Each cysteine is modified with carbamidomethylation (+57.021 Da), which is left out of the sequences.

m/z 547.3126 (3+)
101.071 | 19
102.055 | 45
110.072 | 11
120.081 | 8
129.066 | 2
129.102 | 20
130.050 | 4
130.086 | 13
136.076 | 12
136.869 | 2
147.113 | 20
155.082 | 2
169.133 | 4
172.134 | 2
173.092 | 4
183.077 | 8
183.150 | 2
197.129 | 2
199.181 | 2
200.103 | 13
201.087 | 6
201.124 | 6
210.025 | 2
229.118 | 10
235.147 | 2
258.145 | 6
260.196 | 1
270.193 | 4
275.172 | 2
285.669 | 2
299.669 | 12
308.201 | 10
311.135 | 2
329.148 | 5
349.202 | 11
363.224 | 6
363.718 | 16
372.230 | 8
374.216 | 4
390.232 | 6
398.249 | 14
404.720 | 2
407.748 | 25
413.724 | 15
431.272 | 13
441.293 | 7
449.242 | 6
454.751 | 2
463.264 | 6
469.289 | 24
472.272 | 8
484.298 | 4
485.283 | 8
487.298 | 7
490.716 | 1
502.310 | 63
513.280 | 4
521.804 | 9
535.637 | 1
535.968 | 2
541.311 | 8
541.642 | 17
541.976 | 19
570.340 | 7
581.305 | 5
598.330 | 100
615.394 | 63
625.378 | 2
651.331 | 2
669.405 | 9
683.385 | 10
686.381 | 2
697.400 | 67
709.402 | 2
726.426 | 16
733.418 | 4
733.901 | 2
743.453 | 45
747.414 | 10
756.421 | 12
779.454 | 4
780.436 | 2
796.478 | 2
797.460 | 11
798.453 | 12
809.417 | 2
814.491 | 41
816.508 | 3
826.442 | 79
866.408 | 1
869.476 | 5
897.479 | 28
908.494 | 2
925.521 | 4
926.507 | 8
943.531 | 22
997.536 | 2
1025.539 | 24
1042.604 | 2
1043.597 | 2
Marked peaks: [(598.33, "b5+"), (826.44, "b7+"), (697.40, "b6+"), (502.31, "y4+"), (615.39, "y5+"), (743.45, "y6+"), (102.06, "immonium E"), (814.49, "y7+"), (897.48, "b8+"), (407.75, "y7++"), (1025.54, "b9+"), (469.29, "b4+"), (943.53, "y8+"), (147.11, "y1+"), (129.10, "y1-H2O+"), (541.98, "p-NH3+++ M+1"), (101.07, "immonium Q"), (541.64, "p-NH3+++"), (363.72, "y6-NH3++"), (726.43, "y6-NH3+"), (413.72, "b7++"), (398.25, "b3+"), (431.27, "y3+"), (130.09, "y1-NH3+"), (200.10, "int QA"), (299.67, "b5++"), (797.46, "y7-NH3+"), (349.20, "b6++"), (683.39, "b12++"), (229.12, "int EV"), (308.20, "y5++"), (747.41, "b13++"), (669.41, "a6+"), (521.80, "y9++"), (541.31, "p-H2O+++"), (485.28, "y4-NH3+"), (372.23, "y6++"), (926.51, "y8-NH3+"), (183.08, "int AE-H2O"), (472.27, "y8++"), (570.34, "a5+"), (441.29, "a4+"), (449.24, "b8++"), (201.09, "int AE"), (201.12, "int EV-CO"), (463.26, "y8-H2O++"), (258.15, "y2-NH3+"), (329.15, "int QAE"), (581.31, "b5-NH3+"), (173.09, "int AE-CO"), (270.19, "b2+"), (925.52, "y8-H2O+"), (484.30, "y4-H2O+"), (311.14, "int QAE-H2O"), (275.17, "y2+"), (404.72, "b7-H2O++"), (733.90, "y13-NH3++"), (809.42, "b7-NH3+"), (235.15, "b4++"), (1042.60, "y9+")]
Proposed peptide: RIQAEVEAQLARQK
Chance of being right: 99%
Close rivals: n/a
Modifications: none | Formula: C69H122N24O22 | Theoretical neutral mass: 1638.9166 Da | Error: -0.4 ppm | Intensity explained: 88% | Cleavages seen: 12 of 13 | From protein: Unconventional myosin-VI (MYO6, Q9UM54) | Neutral mass: 1638.916 Da

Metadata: Taxonomy: Homo sapiens. Recorded for this sample: method: Q Exactive, LC-MS/MS. The protease used was trypsin. Method used for fragmentation: HCD.